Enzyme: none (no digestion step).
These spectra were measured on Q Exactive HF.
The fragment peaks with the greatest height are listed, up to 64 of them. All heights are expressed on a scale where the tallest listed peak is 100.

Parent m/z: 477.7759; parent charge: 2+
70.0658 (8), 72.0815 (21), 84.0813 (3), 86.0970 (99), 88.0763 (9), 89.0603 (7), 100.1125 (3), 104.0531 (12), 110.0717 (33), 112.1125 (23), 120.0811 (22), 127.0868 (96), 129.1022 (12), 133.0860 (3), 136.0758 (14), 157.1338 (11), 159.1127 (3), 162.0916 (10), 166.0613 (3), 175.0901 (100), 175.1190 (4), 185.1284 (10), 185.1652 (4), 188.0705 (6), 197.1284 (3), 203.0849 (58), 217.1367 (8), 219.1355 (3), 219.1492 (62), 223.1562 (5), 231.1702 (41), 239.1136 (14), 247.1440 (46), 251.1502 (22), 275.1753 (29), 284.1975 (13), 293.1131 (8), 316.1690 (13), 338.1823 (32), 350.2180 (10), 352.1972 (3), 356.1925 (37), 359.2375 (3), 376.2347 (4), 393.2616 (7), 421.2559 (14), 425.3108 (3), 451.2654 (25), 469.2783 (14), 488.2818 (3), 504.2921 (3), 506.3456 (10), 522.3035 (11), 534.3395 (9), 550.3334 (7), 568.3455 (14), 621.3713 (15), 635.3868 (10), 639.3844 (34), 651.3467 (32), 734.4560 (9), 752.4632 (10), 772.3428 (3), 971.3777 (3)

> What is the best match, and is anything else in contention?
AMLAVLHTV
Reliability: confident
Runners-up: none close

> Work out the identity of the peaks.
immonium V = 72.0815; immonium L/I = 86.0970; immonium M = 104.0531; immonium H = 110.0717; internal-LA-CO = 157.1338; a2+ = 175.0901; internal-LA = 185.1284; b2+ = 203.0849; y2+ = 219.1355; internal-LH-CO = 223.1562; internal-HT = 239.1136; internal-LH = 251.1502; internal-LAV = 284.1975; b3+ = 316.1690; y3-H2O+ = 338.1823; internal-VLH = 350.2180; internal-LHT = 352.1972; y3+ = 356.1925; internal-AVLH = 421.2559; y4-H2O+ = 451.2654; y4+ = 469.2783; y5-H2O+ = 550.3334; y5+ = 568.3455; y6-H2O+ = 621.3713; y6+ = 639.3844; y7-H2O+ = 734.4560; y7+ = 752.4632

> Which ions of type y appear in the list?
y2, y3, y4, y5, y6 and y7.